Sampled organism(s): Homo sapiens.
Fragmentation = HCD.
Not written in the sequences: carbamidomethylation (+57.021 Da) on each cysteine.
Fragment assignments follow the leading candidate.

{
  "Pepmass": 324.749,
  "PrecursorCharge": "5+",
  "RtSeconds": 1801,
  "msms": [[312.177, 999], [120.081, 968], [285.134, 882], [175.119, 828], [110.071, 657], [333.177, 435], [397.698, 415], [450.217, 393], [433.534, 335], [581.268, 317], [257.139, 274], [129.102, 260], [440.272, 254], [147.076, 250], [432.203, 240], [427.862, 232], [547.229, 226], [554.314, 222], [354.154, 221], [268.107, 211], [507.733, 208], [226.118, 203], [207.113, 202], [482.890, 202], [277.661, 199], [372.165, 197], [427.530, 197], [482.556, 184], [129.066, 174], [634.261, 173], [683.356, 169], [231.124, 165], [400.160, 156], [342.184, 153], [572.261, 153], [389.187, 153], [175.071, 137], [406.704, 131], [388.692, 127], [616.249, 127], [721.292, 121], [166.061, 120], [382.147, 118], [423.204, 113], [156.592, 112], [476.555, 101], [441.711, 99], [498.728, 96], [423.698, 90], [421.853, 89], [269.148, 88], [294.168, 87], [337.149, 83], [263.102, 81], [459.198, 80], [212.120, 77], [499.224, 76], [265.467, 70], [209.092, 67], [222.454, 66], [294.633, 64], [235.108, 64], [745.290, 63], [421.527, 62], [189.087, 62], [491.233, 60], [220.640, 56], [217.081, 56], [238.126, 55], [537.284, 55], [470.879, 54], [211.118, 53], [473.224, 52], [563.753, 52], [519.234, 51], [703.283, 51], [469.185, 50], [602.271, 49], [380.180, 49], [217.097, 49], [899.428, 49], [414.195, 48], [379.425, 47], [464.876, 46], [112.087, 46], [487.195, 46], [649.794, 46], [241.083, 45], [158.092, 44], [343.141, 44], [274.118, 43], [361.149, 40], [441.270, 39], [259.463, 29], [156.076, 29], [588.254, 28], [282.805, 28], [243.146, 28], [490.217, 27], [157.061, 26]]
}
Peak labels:
  175.12 y1 +R
  312.18 y2 +H
  156.59 y2++
  440.27 y3 +K
  220.64 y3++
  554.31 y4 +N
  277.66 y4++
  683.36 y5 +E
  342.18 y5++
  406.70 y6++ +E
  899.43 y7 +S
  450.22 y7++
  507.73 y8++ +D
  581.27 y9++ +F
  649.79 y10++ +H
  433.53 y10+++
  482.56 y11+++ +F
  175.07 b2 +SS
  459.20 b4 +FH
  721.29 b6 +FD
  361.15 b6++
  469.19 b8++ +SE
  158.09 y1-NH3
  294.17 y2-H2O
  537.28 y4-NH3
  269.15 y4-NH3++
  333.18 y5-H2O++
  397.70 y6-H2O++
  441.71 y7-NH3++
  498.73 y8-H2O++
  499.22 y8-NH3++
  572.26 y9-H2O++
  157.06 b2-H2O
  588.25 b5-H2O
  294.63 b5-H2O++
  703.28 b6-H2O
  147.08 a2
  189.09 internal-SE-CO
  207.11 internal-SF-CO
  217.08 internal-SE
  217.10 internal-SF-H2O
  235.11 internal-SF
  243.15 internal-NK
  257.14 internal-FH-CO
  263.10 internal-FD
  285.13 internal-FH
  354.15 internal-SFH-H2O
  372.17 internal-SFH
  400.16 internal-HFD
  432.20 internal-FHF
  487.20 internal-HFDS
  519.23 internal-SFHF
  547.23 internal-FHFD
  110.07 Imm-H
  112.09 Imm-R-NH3
  120.08 Imm-F
  482.89 y11+++ 13C
Candidates, best first:
1) SSFHFDSEENKHR (almost certain)
Modified residues: none; Bonds covered: 11 of 12; Protein: Transmembrane 4 L6 family member 20 (TM4SF20, Q53R12); Position in protein: 173-185; Measured neutral mass: 1618.709 Da